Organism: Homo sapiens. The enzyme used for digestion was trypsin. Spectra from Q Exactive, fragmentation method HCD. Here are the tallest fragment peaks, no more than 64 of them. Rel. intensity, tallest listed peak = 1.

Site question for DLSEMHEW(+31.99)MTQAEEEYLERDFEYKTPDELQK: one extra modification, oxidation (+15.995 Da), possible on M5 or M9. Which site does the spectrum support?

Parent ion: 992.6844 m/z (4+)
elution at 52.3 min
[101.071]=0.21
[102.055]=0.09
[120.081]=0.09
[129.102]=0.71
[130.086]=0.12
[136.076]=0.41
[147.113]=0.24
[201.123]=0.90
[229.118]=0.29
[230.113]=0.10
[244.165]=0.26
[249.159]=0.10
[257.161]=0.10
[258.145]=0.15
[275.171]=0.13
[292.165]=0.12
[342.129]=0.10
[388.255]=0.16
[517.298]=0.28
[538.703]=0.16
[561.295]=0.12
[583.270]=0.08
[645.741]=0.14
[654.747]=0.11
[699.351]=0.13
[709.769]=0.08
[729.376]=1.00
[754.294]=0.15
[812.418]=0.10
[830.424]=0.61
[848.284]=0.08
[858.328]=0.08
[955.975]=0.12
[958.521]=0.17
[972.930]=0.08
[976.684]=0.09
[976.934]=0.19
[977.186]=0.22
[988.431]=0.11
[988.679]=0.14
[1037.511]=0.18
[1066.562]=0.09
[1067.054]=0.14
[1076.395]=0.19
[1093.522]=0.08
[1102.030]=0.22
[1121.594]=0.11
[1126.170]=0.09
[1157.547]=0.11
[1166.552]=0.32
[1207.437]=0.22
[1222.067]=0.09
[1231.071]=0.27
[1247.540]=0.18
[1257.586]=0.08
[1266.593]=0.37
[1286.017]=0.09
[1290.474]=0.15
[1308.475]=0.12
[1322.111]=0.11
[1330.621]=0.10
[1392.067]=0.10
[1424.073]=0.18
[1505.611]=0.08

Assigned site M5: DLSEM(+15.99)HEW(+31.99)MTQAEEEYLERDFEYKTPDELQK. Evidence: b_8++ at 538.703, b_8 at 1076.395 and y_26+++ at 1126.170. Fits M5. Does not fit M9.

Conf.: good, 85%
What each peak is:
147.113 → y_1
275.171 → y_2
388.255 → y_3
517.298 → y_4
729.376 → y_6
830.424 → y_7
958.521 → y_8
561.295 → y_9++
699.351 → y_11++
955.975 → y_15++
1037.511 → y_16++
1102.030 → y_17++
1166.552 → y_18++
1231.071 → y_19++
1266.593 → y_20++
1330.621 → y_21++
1126.170 → y_26+++
229.118 → b_2
858.328 → b_7
1076.395 → b_8
538.703 → b_8++
1207.437 → b_9
1308.475 → b_10
654.747 → b_10++
754.294 → b_12++
1286.017 → b_20++
1424.073 → b_22++
1505.611 → b_23++
129.102 → y_1-H2O
130.086 → y_1-NH3
257.161 → y_2-H2O
258.145 → y_2-NH3
812.418 → y_7-H2O
1093.522 → y_17-NH3++
1157.547 → y_18-H2O++
1222.067 → y_19-H2O++
1257.586 → y_20-H2O++
1322.111 → y_21-NH3++
1290.474 → b_10-H2O
645.741 → b_10-H2O++
709.769 → b_11-H2O++
201.123 → a_2
976.684 → prec-CH4SO++++
988.431 → prec-NH3++++
230.113 → int. TQ
292.165 → int. YK
342.129 → int. PDE
583.270 → int. PDELQ
101.071 → imm. Q
102.055 → imm. E
120.081 → imm. F
136.076 → imm. Y
976.934 → prec-CH4SO++++ M+1
977.186 → prec-CH4SO++++ M+2
988.679 → prec-NH3++++ M+1